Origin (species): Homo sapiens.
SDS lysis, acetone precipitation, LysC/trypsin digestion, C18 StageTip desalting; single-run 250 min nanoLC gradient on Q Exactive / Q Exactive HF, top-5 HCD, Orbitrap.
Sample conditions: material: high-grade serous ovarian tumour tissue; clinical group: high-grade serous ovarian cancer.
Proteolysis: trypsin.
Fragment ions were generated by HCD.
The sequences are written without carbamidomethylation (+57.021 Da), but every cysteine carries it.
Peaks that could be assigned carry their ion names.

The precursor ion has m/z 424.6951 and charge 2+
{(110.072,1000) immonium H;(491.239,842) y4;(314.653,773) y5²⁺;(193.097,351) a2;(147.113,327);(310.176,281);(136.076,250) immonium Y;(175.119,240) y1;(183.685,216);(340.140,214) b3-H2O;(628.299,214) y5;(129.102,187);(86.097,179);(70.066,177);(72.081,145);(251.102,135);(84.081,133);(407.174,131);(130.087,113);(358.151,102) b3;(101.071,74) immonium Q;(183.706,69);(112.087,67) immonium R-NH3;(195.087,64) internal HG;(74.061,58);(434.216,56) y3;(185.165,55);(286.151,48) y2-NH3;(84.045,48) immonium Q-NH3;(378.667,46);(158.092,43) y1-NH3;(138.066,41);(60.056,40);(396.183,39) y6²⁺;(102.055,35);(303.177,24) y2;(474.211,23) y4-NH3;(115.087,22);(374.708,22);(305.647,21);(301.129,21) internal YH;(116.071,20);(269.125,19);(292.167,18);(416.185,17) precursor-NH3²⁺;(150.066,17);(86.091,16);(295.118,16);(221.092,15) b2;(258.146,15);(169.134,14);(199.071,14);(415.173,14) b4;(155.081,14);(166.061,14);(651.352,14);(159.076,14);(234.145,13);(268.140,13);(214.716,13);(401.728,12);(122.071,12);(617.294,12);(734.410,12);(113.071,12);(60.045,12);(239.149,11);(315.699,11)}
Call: GYHGMQR
Posterior probability: 99%
Other candidates: none in contention
Elemental formula: C35H53N13O10S
Explained intensity: 62%
From protein: Pseudouridylate synthase 1 homolog (PUS1, Q9Y606)
Residues: 96-102
Taxon: Homo sapiens
Precursor neutral mass: 847.376 Da
Order taken from the database: none